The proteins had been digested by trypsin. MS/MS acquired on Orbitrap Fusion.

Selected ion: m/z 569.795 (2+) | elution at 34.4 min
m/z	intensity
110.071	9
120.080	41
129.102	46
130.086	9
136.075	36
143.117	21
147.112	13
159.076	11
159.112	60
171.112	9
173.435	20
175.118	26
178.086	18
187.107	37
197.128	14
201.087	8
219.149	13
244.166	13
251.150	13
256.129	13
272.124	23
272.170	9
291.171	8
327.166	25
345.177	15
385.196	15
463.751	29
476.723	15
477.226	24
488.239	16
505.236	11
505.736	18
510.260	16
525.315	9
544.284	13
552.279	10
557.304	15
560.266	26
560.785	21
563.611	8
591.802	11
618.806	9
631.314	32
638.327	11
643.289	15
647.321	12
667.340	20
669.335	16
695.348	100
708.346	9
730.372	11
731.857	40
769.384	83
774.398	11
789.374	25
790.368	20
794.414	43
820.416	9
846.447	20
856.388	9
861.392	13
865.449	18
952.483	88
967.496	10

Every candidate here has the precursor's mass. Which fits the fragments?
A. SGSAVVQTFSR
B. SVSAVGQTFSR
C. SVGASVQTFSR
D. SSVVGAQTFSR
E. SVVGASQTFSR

B - SVSAVGQTFSR. In terms of matched b and y ions, the counts are 4 for A, 10 for B, 6 for C, 5 for D and 6 for E.

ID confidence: 99%
Fragment assignments: y6 695.348; y9 952.483; a2 159.112; y7 794.414; imm(F) 120.080; b2 187.107; y1 175.118; b4-H2O 327.166; precursor-H2O(2+) 560.785; y8 865.449; y4 510.260; b4 345.177; b3-H2O 256.129; b8 730.372; y5 638.327